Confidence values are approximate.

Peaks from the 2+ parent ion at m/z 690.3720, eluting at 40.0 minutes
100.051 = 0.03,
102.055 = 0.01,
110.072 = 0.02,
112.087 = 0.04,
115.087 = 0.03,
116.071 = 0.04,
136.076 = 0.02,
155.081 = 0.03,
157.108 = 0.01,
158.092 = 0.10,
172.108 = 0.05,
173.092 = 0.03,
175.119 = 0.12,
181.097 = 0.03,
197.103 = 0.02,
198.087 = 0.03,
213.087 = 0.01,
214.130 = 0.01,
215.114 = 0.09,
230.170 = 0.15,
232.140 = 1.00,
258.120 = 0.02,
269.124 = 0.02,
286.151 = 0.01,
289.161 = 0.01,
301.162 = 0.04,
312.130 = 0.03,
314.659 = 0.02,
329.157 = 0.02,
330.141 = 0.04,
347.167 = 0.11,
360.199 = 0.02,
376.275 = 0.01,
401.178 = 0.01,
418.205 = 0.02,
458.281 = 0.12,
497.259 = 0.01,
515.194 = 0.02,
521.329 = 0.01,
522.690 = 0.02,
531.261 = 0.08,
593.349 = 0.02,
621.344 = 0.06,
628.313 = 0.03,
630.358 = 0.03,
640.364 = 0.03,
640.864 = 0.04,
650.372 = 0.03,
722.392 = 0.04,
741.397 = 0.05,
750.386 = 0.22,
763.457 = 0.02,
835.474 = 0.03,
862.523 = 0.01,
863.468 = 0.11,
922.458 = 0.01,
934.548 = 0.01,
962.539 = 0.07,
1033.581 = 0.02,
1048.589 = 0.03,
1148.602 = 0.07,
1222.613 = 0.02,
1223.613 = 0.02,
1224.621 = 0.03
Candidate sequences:
  (+229.16)-K(+100.02)YEIVADGR: probable
Molecular formula: C58[13C]4H99N14[15N]O20; Monoisotopic mass: 1378.7295 Da; Intensity explained: 74%; Bond coverage: 8 of 8; From protein: Titin (Ttn, A2ASS6); Location: 14118-14126; Observed mass: 1378.729 Da
Peak assignments: 175.119 y1, 232.140 y2, 347.167 y3, 418.205 y4, 630.358 y6, 922.458 y8, 458.281 b1, 621.344 b2, 750.386 b3, 863.468 b4, 962.539 b5, 1033.581 b6, 1148.602 b7, 157.108 y1-H2O, 158.092 y1-NH3, 214.130 y2-H2O, 215.114 y2-NH3, 329.157 y3-H2O, 330.141 y3-NH3, 401.178 y4-NH3, 593.349 a2, 722.392 a3, 835.474 a4, 934.548 a5, 102.055 immonium E, 112.087 immonium R-NH3, 136.076 immonium Y, 230.170 intact tag

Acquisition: The sample derives from Mus musculus. Experimental condition: strain: C57BL/6 background; material: tibialis anterior muscle; health: mixed: healthy and Duchenne muscular dystrophy models; time: 16 weeks of age; multiplexed genotypes: wild type, mdx, mdx52 (3 mice each); fraction: IEF fraction 10. Cleaved with trypsin. The peptide ions were fragmented by HCD; the mass spectrometer was Q Exactive.